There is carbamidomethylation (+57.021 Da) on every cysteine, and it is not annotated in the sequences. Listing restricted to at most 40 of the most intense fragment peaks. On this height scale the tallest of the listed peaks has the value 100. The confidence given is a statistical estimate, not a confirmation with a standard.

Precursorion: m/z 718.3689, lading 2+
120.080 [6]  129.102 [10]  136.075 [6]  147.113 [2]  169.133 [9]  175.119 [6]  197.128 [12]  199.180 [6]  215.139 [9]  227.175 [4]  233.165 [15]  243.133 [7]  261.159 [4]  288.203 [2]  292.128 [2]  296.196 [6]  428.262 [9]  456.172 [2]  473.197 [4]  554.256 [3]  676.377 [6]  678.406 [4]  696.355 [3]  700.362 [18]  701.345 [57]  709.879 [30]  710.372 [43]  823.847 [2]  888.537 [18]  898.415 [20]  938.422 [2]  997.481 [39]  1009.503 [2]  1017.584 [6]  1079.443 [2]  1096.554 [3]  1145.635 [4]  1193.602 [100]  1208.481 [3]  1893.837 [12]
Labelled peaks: y1 +K at 147.113, y6 at 696.355, y8 +SD at 898.415, y9 +V at 997.481, y10 +V at 1096.554, y11 +P at 1193.602, b2 +LE at 243.133, y1-18 at 129.102, a2 at 215.139, PVV internal at 296.196, Y immonium at 136.075
Possible identities:
- LEPVVSDAIYDSK	confident, 99%
Mods: none
Formula: C64H102N14O23
Share of listed intensity explained: 41%
Observed mass: 1434.723 Da
Residues the ladder does not order: L1-E2, S6-D7, A8-S12

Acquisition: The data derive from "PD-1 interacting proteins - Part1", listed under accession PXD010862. Sample origin: Mus musculus. Short-term expanded CD4+ T cells were lysed in n-dodecyl-β-maltoside buffer. Affinity purification was on Strep-Tactin beads with D-biotin elution, then tryptic digestion. Analysis was on an Orbitrap Fusion Lumos using DDA HCD for the spectral library and SWATH-MS for quantification. Recorded for this sample: material: CD4+ effector T cells; extract: Strep-Tactin affinity purification of PD-1 complexes. The proteins underwent trypsin digestion. The mass spectrometer was Orbitrap Fusion Lumos. Peaks come from MaxQuant's processed lists, in which most multiply charged fragments are given as 1+.